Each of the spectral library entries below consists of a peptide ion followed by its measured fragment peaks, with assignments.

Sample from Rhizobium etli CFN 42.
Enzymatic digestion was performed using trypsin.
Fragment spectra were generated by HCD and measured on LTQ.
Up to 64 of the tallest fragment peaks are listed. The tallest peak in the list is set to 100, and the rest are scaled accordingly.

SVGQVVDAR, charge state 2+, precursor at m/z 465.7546
(110.072 28) (120.081 10) (129.111 38) (136.076 13)
(143.118 20) (157.134 23) (158.093 7) [y(1)-NH3] (159.113 99) [a(2)]
(171.113 7) (175.119 36) [y(1)] (178.263 34) (185.129 13)
(186.088 14) (187.108 26) [b(2)] (199.181 25) (201.124 21)
(227.176 8) (229.119 9) (232.141 10) (239.115 8)
(246.157 48) [y(2)] (252.110 7) (256.166 7) (259.221 8)
(288.203 7) (290.146 8) (296.198 14) (303.178 11)
(324.193 51) (327.200 8) (341.182 12) (361.184 9) [y(3)]
(368.194 7) (369.177 8) (416.263 17) (439.231 15)
(440.211 10) (451.265 7) (458.724 7) (460.252 24) [y(4)]
(497.260 9) (510.268 23) (517.761 27) (544.274 11)
(544.771 12) (545.310 13) (553.280 36) (559.321 34) [y(5)]
(568.298 7) (591.256 7) (609.822 29) (623.351 9)
(642.344 10) (643.348 10) (653.394 17) (666.365 7)
(682.365 25) (701.345 8) (706.276 7) (712.371 9)
(727.372 7) [y(7)-NH3] (744.402 100) [y(7)] (796.407 36) (933.463 9)
Estimated confidence: firm, 99%

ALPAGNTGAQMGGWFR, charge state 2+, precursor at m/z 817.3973
(110.072 21) (129.111 20) (141.103 16) [internal-PA-CO] (157.134 14) [a(2)]
(169.098 18) [internal-PA] (175.119 17) [y(1)] (178.260 14) (178.270 6)
(185.129 6) [b(2)] (212.104 13) (217.134 5) (225.099 21)
(226.119 12) [internal-PAG] (245.129 6) (263.140 13) (276.146 5)
(282.182 5) [b(3)] (311.172 11) (322.188 7) [y(2)] (324.168 7)
(325.188 8) (340.163 16) [internal-PAGN] (396.262 8) (423.199 7)
(424.256 5) (441.209 5) [internal-PAGNT] (554.273 10) (565.289 6) [y(4)]
(579.788 6) (622.311 24) [y(5)] (676.812 5) [y(13)++] (716.334 16) [y(14)-H2O++]
(716.829 32) [y(14)-NH3++] (725.340 100) [y(14)++] (726.869 12) (753.352 21) [y(6)]
(782.389 5) (807.875 9) (881.410 24) [y(7)] (933.540 7)
(952.448 16) [y(8)] (964.495 5) (1009.470 52) [y(9)] (1013.491 14)
(1017.528 8) (1018.529 9) (1032.449 5) (1033.446 8)
(1035.538 12) (1110.517 33) [y(10)] (1133.660 8) (1146.531 8)
(1148.625 8) (1219.664 6) (1224.559 19) [y(11)] (1256.611 8)
(1264.542 6) (1281.583 53) [y(12)] (1309.597 15) (1352.620 28) [y(13)]
(1408.664 11) (1449.673 22) [y(14)] (1452.731 14) (1495.695 10)
Estimated confidence: firm, 99%

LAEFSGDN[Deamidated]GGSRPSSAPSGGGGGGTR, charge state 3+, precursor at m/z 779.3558
(120.081 7) [imm. F] (129.111 12) (157.134 31) [a(2)] (175.120 10) [y(1)]
(178.260 21) (178.270 8) (185.129 52) [b(2)] (201.087 10) [internal-AE]
(223.108 33) (231.113 5) (249.124 12) [internal-EF-CO] (251.103 16)
(261.165 5) (277.119 6) [internal-EF] (286.177 4) [a(3)] (314.172 31) [b(3)]
(346.141 4) (348.155 6) [internal-AEF] (372.197 4) [y(4)-H2O] (380.146 7)
(401.694 16) [y(10)++] (410.205 5) (440.178 7) (444.185 8)
(515.222 16) (539.249 4) (586.259 20) (610.286 4)
(618.297 8) [y(8)] (681.325 5) (705.329 12) [y(9)] (715.389 4)
(716.379 8) (722.851 8) [y(17)++] (723.349 9) [y(17)++ M+1] (742.356 6) [y(18)-H2O++]
(751.360 100) [y(18)++] (759.383 8) (770.416 5) (785.871 6)
(786.373 7) (799.869 7) [y(19)-H2O++] (800.370 8) [y(19)-H2O++ M+1] (802.382 27) [y(10)]
(808.874 64) [y(19)++] (816.405 33) (866.387 16) [y(20)++] (873.423 5) [y(11)]
(894.898 59) [y(21)++] (917.454 46) (929.409 6) [y(22)-H2O++] (929.908 10) [y(22)-NH3++]
(938.414 95) [y(22)++] (1003.449 6) (1011.948 64) [y(23)++] (1067.465 12) [y(24)-H2O++]
(1074.447 5) (1076.471 28) [y(24)++] (1090.575 11) (1111.988 16) [y(25)++]
(1144.538 11) [y(14)] (1177.610 21) (1306.655 8) (1307.656 10)
Estimated confidence: firm, 99%

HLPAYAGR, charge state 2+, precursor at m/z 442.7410
(110.072 24) [imm. H] (112.087 2) [imm. R-NH3] (115.087 1) (120.081 2)
(129.111 17) (136.076 5) [imm. Y] (138.067 2) (141.103 1) [internal-PA-CO]
(156.077 4) (157.109 1) [y(1)-H2O] (158.093 3) [y(1)-NH3] (166.062 1)
(169.098 3) [internal-PA] (175.119 19) [y(1)] (178.134 6) (178.260 4)
(185.165 2) (206.129 2) (207.113 3) (209.092 1)
(223.156 50) [a(2)] (234.124 2) (235.145 1) (251.151 40) [b(2)]
(256.174 2) (272.172 10) (273.201 5) (286.152 2) [y(3)-NH3]
(295.153 1) (312.179 8) (317.670 3) [y(6)++] (332.161 4) [internal-PAY]
(372.152 3) (386.688 2) (392.748 6) (403.198 2) [internal-PAYA]
(403.231 2) (411.247 4) (433.763 3) (449.216 2) [y(4)-NH3]
(466.241 2) [y(4)] (486.269 2) (513.318 1) (514.300 3)
(524.331 4) (537.280 3) [y(5)] (545.276 3) (573.319 2)
(587.317 1) (594.336 2) (611.364 34) (617.304 4) [y(6)-NH3]
(634.332 100) [y(6)] (643.317 1) (649.370 2) (654.379 1)
(658.363 1) (681.449 1) (709.443 3) (715.353 2)
(727.452 1) (747.418 6) [y(7)] (753.443 1) (784.489 8)
Estimated confidence: firm, 99%